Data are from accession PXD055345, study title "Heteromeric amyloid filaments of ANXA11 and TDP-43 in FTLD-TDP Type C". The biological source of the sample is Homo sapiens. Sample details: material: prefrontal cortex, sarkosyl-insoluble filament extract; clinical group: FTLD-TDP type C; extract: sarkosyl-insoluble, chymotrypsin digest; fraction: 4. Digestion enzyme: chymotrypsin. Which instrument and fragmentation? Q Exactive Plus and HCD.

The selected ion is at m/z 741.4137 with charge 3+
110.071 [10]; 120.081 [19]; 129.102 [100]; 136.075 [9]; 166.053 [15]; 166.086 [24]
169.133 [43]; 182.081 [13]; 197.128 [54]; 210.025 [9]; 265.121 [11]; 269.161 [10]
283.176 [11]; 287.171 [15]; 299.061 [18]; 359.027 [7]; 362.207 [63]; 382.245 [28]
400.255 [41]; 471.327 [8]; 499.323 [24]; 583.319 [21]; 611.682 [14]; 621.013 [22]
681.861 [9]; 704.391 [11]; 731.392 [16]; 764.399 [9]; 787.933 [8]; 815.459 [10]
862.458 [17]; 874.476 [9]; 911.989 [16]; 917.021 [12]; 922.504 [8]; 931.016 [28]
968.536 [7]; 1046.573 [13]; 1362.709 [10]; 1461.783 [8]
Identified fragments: 166.086 [y1 +F] | 362.207 [y3 +PV] | 704.391 [y14++] | 862.458 [y18++] | 911.989 [y19++ +V] | 968.536 [y20++ +L] | 287.171 [b3 +GTK] | 400.255 [b4 +L] | 499.323 [b5 +V] | 815.459 [b9] | 874.476 [b19++] | 931.016 [b20++ +L] | 269.161 [b3-H2O] | 382.245 [b4-H2O] | 922.504 [b20-NH3++] | 471.327 [a5] | 169.133 [internal PV-CO] | 197.128 [internal PV] | 283.176 [internal PGK] | 110.071 [imm H] | 120.081 [imm F]
Suggested sequence: GTKLVGGTTPGKGGQTHLGLPVF
Match probability: 90%
Also possible: none
Mods: none
Theoretical neutral mass: 2221.2219 Da
Precursor mass error: -1.2 ppm
Matched intensity: 58%
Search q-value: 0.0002
Protein: Succinate--CoA ligase [ADP/GDP-forming] subunit alpha, mitochondrial (SUCLG1, P53597)
Residues: 79-101
Neutral mass: 2221.219 Da